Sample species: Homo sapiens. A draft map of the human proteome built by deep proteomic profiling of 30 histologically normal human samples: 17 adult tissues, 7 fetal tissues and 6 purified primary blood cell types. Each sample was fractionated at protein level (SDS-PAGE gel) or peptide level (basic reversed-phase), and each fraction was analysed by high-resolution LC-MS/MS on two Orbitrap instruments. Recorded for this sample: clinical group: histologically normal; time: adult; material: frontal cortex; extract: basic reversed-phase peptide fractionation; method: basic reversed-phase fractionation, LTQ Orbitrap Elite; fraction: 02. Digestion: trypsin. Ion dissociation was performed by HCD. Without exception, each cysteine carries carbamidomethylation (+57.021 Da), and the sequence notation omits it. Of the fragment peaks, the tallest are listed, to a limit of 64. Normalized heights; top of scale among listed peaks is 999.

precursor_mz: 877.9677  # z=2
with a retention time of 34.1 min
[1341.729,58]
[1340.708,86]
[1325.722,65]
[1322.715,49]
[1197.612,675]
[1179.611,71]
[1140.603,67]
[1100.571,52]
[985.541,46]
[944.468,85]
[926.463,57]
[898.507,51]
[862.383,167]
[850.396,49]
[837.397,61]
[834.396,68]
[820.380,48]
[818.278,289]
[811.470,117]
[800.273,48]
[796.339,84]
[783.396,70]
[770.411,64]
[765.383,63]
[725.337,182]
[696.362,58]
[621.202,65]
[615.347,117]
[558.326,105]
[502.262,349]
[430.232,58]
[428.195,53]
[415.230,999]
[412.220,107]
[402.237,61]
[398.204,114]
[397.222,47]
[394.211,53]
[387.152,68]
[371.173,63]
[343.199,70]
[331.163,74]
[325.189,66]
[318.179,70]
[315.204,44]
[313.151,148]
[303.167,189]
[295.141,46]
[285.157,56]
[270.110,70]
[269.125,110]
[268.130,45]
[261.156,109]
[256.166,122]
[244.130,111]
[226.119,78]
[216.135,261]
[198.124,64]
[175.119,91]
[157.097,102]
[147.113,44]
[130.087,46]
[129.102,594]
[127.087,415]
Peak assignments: 129.102 [a2] | 130.087 [y1-NH3] | 147.113 [y1] | 157.097 [b2] | 198.124 [SK-H2O internal] | 216.135 [SK internal] | 244.130 [y2-NH3] | 256.166 [b3] | 261.156 [y2] | 269.125 [PGN internal] | 285.157 [SSK-H2O internal] | 303.167 [SSK internal] | 315.204 [a4] | 318.179 [y3] | 325.189 [b4-H2O] | 331.163 [GVSS internal] | 343.199 [b4] | 387.152 [PDSS internal] | 397.222 [y4-H2O] | 398.204 [y4-NH3] | 402.237 [a5] | 412.220 [b5-H2O] | 415.230 [y4] | 430.232 [b5] | 502.262 [y5] | 558.326 [b6] | 615.347 [y6] | 770.411 [b8] | 811.470 [y8] | 898.507 [y9] | 926.463 [b10-H2O] | 944.468 [b10] | 985.541 [y10] | 1100.571 [y11] | 1140.603 [b12] | 1179.611 [y12-H2O] | 1197.612 [y12] | 1322.715 [b14-H2O] | 1325.722 [y13] | 1340.708 [b14]
Candidates: {"VGVSSKPDSSPVLSPGNK": "very strong, 99%"}
Modified residues: none | Precursor error: -0.1 ppm | Organism: Homo sapiens | Precursor neutral mass: 1753.921 Da